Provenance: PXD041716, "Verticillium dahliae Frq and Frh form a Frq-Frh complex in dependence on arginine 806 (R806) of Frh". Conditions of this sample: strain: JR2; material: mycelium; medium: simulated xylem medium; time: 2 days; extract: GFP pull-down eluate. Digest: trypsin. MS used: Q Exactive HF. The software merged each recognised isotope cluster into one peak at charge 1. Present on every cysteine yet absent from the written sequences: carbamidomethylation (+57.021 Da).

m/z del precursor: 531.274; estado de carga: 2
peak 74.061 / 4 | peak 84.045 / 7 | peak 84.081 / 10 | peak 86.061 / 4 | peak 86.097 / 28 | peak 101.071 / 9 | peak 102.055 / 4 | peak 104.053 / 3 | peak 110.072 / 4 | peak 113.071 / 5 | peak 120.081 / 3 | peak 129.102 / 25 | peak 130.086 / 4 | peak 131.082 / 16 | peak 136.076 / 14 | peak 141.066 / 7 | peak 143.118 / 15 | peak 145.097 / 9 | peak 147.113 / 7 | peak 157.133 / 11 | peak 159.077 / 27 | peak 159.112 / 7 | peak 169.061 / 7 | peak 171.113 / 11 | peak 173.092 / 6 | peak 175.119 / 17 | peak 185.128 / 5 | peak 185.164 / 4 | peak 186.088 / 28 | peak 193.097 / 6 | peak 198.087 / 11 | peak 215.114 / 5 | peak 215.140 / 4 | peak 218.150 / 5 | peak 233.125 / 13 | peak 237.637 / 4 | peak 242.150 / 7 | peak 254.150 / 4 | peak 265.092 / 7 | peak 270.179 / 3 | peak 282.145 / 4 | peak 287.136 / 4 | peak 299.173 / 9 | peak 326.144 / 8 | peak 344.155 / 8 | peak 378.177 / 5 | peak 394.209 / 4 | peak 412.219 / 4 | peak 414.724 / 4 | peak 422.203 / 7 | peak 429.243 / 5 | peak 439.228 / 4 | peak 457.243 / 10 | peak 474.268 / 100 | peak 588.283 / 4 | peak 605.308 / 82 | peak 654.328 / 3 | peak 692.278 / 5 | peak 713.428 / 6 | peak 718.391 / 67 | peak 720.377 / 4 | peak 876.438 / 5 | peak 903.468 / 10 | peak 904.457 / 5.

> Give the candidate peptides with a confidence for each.
1. GTGQIMPTTR (99%)

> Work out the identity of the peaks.
175.119 y1, 474.268 y4, 605.308 y5, 718.391 y6, 903.468 y8, 159.077 b2, 344.155 b4, 457.243 b5, 588.283 b6, 414.724 y7-H2O^2, 141.066 b2-H2O, 198.087 b3-H2O, 326.144 b4-H2O, 439.228 b5-H2O, 131.082 a2, 429.243 a5, 186.088 GQ internal, 242.150 QI internal, 287.136 TGQ internal, 299.173 GQI internal, 74.061 Imm-T, 84.045 Imm-Q-NH3, 86.097 Imm-L/I, 101.071 Imm-Q, 104.053 Imm-M

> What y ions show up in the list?
y1, y4, y5, y6 and y8.

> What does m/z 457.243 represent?
The peak at m/z 457.243 is the ion b5, which here means the first 5 residues (GTGQI), charge 1+.